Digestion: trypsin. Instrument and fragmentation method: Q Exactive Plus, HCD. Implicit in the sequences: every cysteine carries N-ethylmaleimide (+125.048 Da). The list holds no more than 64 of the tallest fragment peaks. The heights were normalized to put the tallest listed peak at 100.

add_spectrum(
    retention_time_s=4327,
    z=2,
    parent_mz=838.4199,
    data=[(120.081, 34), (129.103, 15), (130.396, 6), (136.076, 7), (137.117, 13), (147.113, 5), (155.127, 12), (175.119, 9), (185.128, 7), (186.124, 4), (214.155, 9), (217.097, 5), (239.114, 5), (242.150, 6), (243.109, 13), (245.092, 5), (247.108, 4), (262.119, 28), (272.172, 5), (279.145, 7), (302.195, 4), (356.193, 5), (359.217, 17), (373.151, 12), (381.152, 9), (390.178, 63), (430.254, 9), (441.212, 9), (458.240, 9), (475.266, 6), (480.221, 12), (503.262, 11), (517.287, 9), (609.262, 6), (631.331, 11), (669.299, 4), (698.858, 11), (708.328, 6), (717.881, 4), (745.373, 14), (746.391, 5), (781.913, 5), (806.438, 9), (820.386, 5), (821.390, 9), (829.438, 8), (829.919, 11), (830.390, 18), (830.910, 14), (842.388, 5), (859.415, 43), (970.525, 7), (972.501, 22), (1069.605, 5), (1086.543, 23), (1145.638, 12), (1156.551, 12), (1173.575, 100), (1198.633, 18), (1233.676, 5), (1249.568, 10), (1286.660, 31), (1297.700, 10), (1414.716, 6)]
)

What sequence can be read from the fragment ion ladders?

Precursor m/z = 838.4199, charge = 2+, neutral mass = 1674.825 Da.

Starting from water plus a proton (19.018), the y series reads from the C-terminus:
y1 155.127: +136.109 = K(+8.01)
y2 302.195: +147.068 = F
y3 359.217: +57.022 = G
y4 430.254: +71.037 = A
y5 517.287: +87.033 = S
y6 631.331: +114.044 = N
y7 745.373: +114.042 = N
y8 859.415: +114.042 = N
y9 972.501: +113.086 = L/I
y10 1086.543: +114.042 = N
y11 1173.575: +87.032 = S
y12 1286.660: +113.085 = L/I
y13 1414.716: +128.056 = Q
Final y -> MH+: 261.12 = a gap that may be F + N (this step gives no order)

The b series goes from the N-terminus, and its starting value is a proton (1.007):
b2 262.119: +261.112 = a gap that may be F + N (this step gives no order)
b3 390.178: +128.059 = Q
b4 503.262: +113.084 = L/I

These steps get as far as [261.112]QLSNLNNNSAGFK(+8), leaving the gaps open. L = Leu or Ile.

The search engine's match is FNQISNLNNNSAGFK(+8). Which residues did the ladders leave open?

Gap 261.112 -> FN (261.111)
Its calculated mass is 1674.821 Da, and the precursor gives 1674.825.

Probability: 0.99
Matched peaks: 155.127 -> y1 | 302.195 -> y2 | 359.217 -> y3 | 430.254 -> y4 | 517.287 -> y5 | 631.331 -> y6 | 745.373 -> y7 | 859.415 -> y8 | 972.501 -> y9 | 1086.543 -> y10 | 1173.575 -> y11 | 1286.660 -> y12 | 1414.716 -> y13 | 262.119 -> b2 | 390.178 -> b3 | 503.262 -> b4 | 137.117 -> y1-H2O | 842.388 -> y8-NH3 | 1156.551 -> y11-NH3 | 698.858 -> y13-H2O++ | 245.092 -> b2-NH3 | 373.151 -> b3-NH3 | 475.266 -> a4 | 214.155 -> int. QI-CO | 242.150 -> int. QI | 243.109 -> int. NQ | 356.193 -> int. NQI | 120.081 -> F immonium